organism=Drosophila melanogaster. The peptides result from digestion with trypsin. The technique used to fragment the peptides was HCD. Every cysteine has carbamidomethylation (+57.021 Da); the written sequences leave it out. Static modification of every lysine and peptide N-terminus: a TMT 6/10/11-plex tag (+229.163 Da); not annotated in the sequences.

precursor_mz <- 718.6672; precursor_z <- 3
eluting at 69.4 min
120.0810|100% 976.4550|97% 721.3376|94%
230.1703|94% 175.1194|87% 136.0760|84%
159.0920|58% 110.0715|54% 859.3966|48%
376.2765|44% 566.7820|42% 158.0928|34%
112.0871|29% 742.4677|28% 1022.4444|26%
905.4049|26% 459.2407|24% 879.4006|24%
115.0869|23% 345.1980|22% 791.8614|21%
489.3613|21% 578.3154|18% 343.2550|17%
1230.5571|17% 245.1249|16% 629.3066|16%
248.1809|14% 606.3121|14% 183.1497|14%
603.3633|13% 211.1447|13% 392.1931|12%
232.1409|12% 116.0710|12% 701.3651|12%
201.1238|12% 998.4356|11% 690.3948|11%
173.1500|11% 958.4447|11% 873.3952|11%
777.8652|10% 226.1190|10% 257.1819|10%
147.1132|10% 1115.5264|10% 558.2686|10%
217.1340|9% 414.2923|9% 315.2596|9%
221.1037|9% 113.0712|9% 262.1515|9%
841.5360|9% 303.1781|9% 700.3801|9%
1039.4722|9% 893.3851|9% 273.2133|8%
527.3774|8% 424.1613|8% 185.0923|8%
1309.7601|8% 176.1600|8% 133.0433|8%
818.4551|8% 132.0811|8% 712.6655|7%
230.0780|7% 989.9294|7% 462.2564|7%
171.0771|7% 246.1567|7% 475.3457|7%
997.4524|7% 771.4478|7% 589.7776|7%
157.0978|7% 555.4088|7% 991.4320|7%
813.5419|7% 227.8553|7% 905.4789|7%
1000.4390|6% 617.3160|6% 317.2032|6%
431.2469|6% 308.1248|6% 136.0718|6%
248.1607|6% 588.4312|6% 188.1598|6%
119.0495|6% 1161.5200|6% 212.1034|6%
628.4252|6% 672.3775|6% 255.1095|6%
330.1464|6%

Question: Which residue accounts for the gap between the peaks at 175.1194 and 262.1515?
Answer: Gap 87.0321: serine (S), residue mass 87.0320.

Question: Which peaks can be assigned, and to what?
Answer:
175.1194,y1 +R
262.1515,y2 +S
629.3066,y5 +GYF
879.4006,y7 +SY
976.4550,y8 +P
566.7820,y9++ +R
905.4049,y14++
345.1980,b1 +D
459.2407,b2 +N
606.3121,b3 +F
721.3376,b4 +D
1022.4444,b6 +WD
589.7776,b7++ +R
791.8614,b11++
873.3952,b12++ +Y
158.0928,y1-NH3
245.1249,y2-NH3
392.1931,y3-NH3
958.4447,y8-H2O
1115.5264,y9-NH3
558.2686,y9-NH3++
1230.5571,y10-NH3
1161.5200,b7-NH3
317.2032,a1
431.2469,a2
578.3154,a3
712.6655,p-H2O+++
157.0978,internal PS-CO
185.0923,internal PS
308.1248,internal SYG
112.0871,Imm-R-NH3
120.0810,Imm-F
136.0760,Imm-Y
159.0920,Imm-W
230.1703,intact tag

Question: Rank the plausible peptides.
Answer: DNFDWDRPSYGYFSR - 99%

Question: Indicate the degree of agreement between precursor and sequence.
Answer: Since the calculated m/z is 718.6675, the error works out to -0.4 ppm.

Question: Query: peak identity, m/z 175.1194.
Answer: The ion y1 accounts for m/z 175.1194: the last residue (R), charge 1+.

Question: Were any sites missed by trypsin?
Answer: No site was missed.